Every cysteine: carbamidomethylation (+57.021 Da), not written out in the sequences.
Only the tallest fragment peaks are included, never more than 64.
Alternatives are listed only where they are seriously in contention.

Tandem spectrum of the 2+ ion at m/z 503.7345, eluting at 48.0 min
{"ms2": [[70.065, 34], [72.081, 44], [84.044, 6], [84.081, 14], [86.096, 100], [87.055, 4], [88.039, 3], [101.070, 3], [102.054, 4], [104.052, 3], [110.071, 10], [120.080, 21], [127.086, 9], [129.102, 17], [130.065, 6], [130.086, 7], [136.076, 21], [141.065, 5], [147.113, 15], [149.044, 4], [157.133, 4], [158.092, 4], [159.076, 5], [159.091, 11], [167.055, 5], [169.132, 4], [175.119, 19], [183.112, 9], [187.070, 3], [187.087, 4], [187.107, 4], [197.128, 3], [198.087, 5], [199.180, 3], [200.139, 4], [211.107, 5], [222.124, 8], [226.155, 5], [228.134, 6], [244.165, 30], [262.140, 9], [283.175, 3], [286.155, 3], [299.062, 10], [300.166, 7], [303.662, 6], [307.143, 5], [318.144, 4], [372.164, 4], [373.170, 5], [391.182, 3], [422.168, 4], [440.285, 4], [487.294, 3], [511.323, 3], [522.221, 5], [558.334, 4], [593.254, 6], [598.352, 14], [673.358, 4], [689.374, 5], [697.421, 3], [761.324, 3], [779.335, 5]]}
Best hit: INWAMEDK (confidence 0.99)
Calculated monoisotopic mass: 1005.4590 Da | Mass error: -4.5 ppm | Intensity explained: 40% | Bond coverage: 6 of 7 | Protein match: Thioredoxin-like protein 4A (TXNL4A, P83876) | Location: 102-109 | Neutral mass: 1005.454 Da
Fragment annotation: 86.10 [imm L/I] | 129.10 [y1-H2O] | 147.11 [y1] | 84.08 [imm K-NH3] | 159.09 [imm W] | 262.14 [y2] | 130.09 [y1-NH3] | 228.13 [b2] | 593.25 [y5] | 84.04 [imm E-H2O] | 211.11 [b2-NH3] | 522.22 [y4] | 373.17 [y3-H2O] | 779.34 [y6] | 200.14 [a2] | 102.05 [imm E] | 87.06 [imm N] | 372.16 [internal NWA] | 761.32 [y6-H2O] | 104.05 [imm M] | 88.04 [imm D] | 391.18 [y3]

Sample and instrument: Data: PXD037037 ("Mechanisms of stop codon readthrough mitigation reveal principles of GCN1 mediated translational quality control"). Species in the dataset: Caenorhabditis elegans and Homo sapiens. The proteins underwent trypsin digestion. Instrument: Q Exactive HF, HCD.